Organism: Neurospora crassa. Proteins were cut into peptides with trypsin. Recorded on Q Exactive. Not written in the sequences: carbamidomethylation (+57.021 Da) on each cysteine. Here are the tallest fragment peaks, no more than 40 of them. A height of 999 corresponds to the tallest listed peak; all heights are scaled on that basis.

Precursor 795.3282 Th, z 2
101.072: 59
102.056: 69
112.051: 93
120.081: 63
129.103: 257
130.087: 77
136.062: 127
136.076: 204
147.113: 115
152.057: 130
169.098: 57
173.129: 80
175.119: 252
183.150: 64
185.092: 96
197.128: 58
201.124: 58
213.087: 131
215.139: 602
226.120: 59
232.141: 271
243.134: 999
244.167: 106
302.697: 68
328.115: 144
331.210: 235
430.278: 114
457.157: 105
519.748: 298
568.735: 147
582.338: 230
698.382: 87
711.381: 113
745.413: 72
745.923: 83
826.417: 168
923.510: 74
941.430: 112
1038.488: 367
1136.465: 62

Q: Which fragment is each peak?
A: 175.119 [y1], 232.141 [y2], 331.210 [y3], 430.278 [y4], 243.134 [b2], 1136.465 [y10-H3PO4], 568.735 [y10-H3PO4²⁺], 215.139 [a2], 185.092 [int(PD-CO)], 213.087 [int(PD)], 328.115 [int(PDD)], 457.157 [int(PDDE)], 102.056 [imm E]

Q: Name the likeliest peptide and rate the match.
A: LELPDDES[Phospho]T[Phospho]VVGR (99%)